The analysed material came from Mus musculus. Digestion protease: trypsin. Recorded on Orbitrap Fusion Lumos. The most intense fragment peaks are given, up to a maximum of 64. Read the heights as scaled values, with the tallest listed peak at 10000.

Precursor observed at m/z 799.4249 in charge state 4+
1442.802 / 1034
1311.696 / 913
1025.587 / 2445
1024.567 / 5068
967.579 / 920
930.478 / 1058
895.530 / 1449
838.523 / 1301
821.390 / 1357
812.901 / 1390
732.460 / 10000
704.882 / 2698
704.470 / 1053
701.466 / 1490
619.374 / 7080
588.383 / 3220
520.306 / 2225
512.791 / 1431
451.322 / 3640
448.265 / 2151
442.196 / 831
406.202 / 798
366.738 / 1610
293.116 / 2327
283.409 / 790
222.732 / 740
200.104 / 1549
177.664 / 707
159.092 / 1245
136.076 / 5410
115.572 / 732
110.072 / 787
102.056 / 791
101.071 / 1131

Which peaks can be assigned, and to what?
imm Q (101.071), imm E (102.056), imm H (110.072), imm Y (136.076), AQ internal (200.104), YE internal (293.116), LYE internal (406.202), PSEQ internal (442.196), y1 (451.322), b2 (520.306), y2 (588.383), b3 (619.374), y3 (701.466), a4 (704.470), y9++ (704.882), b4 (732.460), y4 (838.523), b5 (895.530), y21+++ (930.478), y5 (967.579), b6 (1024.567), y8 (1311.696)

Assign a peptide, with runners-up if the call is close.
[TMTpro]-TNVLYELAQYASEPSEQEHLHK[TMTpro] (confidence 0.99)